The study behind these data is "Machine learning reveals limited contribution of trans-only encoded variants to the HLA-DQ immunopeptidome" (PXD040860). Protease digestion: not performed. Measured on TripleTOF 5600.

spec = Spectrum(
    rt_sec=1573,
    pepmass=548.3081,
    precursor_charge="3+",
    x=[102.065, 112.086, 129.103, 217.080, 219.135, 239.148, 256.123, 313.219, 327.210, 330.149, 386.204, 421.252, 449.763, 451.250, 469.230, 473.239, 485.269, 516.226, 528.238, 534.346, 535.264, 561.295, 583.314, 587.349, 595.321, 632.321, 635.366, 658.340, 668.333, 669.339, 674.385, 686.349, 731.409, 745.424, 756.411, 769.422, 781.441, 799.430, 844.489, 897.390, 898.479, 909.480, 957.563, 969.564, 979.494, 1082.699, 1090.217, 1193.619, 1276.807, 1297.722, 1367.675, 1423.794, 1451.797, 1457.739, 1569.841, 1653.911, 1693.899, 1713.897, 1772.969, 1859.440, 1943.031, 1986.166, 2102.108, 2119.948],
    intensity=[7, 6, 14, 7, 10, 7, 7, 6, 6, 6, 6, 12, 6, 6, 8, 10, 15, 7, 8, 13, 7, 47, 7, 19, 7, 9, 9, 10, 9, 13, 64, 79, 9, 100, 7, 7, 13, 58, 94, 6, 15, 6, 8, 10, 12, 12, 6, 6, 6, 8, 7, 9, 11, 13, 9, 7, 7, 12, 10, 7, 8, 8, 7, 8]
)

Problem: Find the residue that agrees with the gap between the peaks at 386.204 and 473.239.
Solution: Between the peaks lies a gap of 87.035, matching serine (S), for which the residue mass is 87.032.

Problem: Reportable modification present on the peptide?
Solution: No, none.

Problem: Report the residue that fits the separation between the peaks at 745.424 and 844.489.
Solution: A gap of 99.065 fits valine (V), residue mass 99.068.

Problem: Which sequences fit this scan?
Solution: AGEKSNVIVALARDSL (confidence 99%)

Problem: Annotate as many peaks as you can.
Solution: 219.14 y2, 561.30 y5, 674.39 y6, 745.42 y7, 844.49 y8, 957.56 y9, 386.20 b4, 473.24 b5, 686.35 b7, 799.43 b8, 485.27 b10^2, 756.41 b15^2, 668.33 b7-18, 112.09 R-17 immonium